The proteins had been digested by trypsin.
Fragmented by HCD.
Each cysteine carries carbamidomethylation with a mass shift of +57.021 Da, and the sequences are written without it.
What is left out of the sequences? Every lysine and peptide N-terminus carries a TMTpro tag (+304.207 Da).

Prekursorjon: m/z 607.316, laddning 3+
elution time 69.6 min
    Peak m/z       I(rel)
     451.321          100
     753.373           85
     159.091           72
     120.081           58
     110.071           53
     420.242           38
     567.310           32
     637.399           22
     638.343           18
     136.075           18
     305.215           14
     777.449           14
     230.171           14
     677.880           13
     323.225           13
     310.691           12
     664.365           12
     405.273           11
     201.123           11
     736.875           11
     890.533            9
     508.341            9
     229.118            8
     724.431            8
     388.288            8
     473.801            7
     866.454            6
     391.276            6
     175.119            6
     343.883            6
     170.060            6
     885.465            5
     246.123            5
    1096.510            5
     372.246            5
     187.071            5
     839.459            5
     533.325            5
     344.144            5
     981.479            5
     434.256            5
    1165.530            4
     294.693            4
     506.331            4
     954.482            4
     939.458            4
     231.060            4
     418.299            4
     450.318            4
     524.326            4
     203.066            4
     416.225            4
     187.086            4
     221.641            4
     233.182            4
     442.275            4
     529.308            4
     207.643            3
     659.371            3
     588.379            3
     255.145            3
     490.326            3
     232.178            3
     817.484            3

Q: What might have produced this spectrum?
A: N(deam)FADIDDSWK 0.99

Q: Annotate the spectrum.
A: 451.32 = y1, 637.40 = y2, 724.43 = y3, 839.46 = y4, 954.48 = y5, 420.24 = b1, 567.31 = b2, 638.34 = b3, 753.37 = b4, 866.45 = b5, 981.48 = b6, 1096.51 = b7, 310.69 = y2-NH3++, 1165.53 = b8-H2O, 187.07 = internal-AD, 201.12 = internal-DI-CO, 203.07 = internal-DS, 229.12 = internal-DI, 231.06 = internal-DD, 344.14 = internal-DID, 120.08 = imm F, 159.09 = imm W, 305.22 = tag ion

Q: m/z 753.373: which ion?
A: m/z 753.373 is b4: the first 4 residues (NFAD), charge 1+.